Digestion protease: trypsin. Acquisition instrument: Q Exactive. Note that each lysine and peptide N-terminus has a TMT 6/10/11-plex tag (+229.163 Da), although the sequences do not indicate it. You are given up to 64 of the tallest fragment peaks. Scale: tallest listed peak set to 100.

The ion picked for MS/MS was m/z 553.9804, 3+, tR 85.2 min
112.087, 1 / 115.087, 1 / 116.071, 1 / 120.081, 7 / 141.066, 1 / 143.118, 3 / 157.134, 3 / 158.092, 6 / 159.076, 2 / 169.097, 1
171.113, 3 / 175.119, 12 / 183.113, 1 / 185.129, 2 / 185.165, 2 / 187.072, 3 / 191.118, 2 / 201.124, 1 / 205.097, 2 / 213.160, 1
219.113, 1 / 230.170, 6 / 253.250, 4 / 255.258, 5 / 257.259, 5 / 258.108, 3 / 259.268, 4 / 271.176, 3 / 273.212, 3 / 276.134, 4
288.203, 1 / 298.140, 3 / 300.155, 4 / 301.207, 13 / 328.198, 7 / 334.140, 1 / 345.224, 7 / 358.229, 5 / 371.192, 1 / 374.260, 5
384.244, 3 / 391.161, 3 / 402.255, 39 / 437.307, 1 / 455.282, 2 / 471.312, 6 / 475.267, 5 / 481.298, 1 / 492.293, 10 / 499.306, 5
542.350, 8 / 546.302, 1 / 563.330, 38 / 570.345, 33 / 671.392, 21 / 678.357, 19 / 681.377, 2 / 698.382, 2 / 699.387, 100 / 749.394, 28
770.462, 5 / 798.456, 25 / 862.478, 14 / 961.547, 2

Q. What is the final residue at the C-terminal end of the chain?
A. That is arginine (R).

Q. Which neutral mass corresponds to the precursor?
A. 1658.919 Da, the result of (m/z minus 1.00728) times 3.

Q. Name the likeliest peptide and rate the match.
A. ATPAEVLAN[+0.9840]AFGLR [near certain]

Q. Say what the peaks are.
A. 699.387 is b5 | 402.255 is b2 | 563.330 is y5 | 570.345 is b4 | 749.394 is y7 | 798.456 is b6 | 671.392 is a5 | 678.357 is y6 | 862.478 is y8 | 301.207 is b1 | 175.119 is y1 | 492.293 is y4 | 542.350 is a4 | 328.198 is y3-NH3 | 120.081 is imm. F | 345.224 is y3 | 230.170 is whole tag | 158.092 is y1-NH3 | 471.312 is a3 | 374.260 is a2 | 499.306 is b3 | 475.267 is y4-NH3 | 770.462 is a6 | 276.134 is int. AFG | 300.155 is int. AEV | 273.212 is a1 | 384.244 is b2-H2O | 187.072 is int. AN[+0.9840] | 171.113 is int. GL | 157.134 is int. LA-CO | 271.176 is y2-NH3 | 258.108 is int. AN[+0.9840]A | 391.161 is int. N[+0.9840]AFG | 298.140 is int. PAE | 143.118 is int. GL-CO | 185.165 is int. VL-CO | 185.129 is int. LA | 961.547 is y9 | 159.076 is int. AN[+0.9840]-CO | 191.118 is int. AF-CO | 205.097 is int. FG | 681.377 is b5-H2O | 546.302 is y5-NH3 | 288.203 is y2 | 371.192 is int. LAN[+0.9840]A | 112.087 is imm. R-NH3 | 213.160 is int. VL | 481.298 is b3-H2O | 169.097 is int. PA | 219.113 is int. AF | 334.140 is int. N[+0.9840]AF

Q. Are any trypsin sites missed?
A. Missed cleavages: none.

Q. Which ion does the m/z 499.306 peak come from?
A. Peak at m/z 499.306, assigned b3: the first 3 residues (ATP), charge 1+.

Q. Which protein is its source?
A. Legumin K (LEGK, P05693, Pisum sativum), residues 311 to 324; number of other genes with the same peptide: 1.

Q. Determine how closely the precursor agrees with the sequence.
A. The m/z calculates to 553.9804, so the error is -0.1 ppm.